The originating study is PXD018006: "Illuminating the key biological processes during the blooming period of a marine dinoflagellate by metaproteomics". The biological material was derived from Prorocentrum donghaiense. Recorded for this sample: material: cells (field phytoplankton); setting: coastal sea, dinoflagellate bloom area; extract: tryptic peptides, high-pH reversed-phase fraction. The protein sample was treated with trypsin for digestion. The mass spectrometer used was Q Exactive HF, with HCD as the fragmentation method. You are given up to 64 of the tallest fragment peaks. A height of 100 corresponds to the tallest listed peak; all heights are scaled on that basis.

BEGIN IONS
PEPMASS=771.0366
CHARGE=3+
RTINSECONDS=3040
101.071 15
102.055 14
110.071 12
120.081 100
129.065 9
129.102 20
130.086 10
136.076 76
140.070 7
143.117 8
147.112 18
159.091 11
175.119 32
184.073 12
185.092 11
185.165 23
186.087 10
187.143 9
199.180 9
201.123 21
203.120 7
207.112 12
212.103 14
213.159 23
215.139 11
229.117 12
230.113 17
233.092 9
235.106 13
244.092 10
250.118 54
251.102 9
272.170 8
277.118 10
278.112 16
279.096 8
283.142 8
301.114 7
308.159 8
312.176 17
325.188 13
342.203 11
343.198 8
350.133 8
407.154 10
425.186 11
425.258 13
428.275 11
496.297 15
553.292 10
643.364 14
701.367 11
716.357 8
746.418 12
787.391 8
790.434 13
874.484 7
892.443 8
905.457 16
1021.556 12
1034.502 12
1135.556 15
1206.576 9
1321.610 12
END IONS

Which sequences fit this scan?
1) QTLLDYAGQDATEDFFALHR (99%)

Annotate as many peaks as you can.
* 175.119 = y1
* 312.176 = y2
* 425.258 = y3
* 496.297 = y4
* 643.364 = y5
* 790.434 = y6
* 905.457 = y7
* 1034.502 = y8
* 1135.556 = y9
* 1206.576 = y10
* 1321.610 = y11
* 230.113 = b2
* 343.198 = b3
* 212.103 = b2-H2O
* 325.188 = b3-H2O
* 553.292 = b5-H2O
* 716.357 = b6-H2O
* 787.391 = b7-H2O
* 101.071 = a1
* 129.065 = int(AG)
* 186.087 = int(GQ)
* 187.143 = int(TL-CO)
* 201.123 = int(LD-CO)
* 207.112 = int(YA-CO)
* 215.139 = int(TL)
* 229.117 = int(LD)
* 235.106 = int(YA)
* 244.092 = int(QD)
* 251.102 = int(DY-CO)
* 279.096 = int(DY)
* 301.114 = int(GQD)
* 342.203 = int(LLD)
* 350.133 = int(DYA)
* 407.154 = int(DYAG)
* 102.055 = imm(E)
* 110.071 = imm(H)
* 120.081 = imm(F)
* 136.076 = imm(Y)

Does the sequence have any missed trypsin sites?
No, none.

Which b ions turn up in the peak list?
b2 and b3.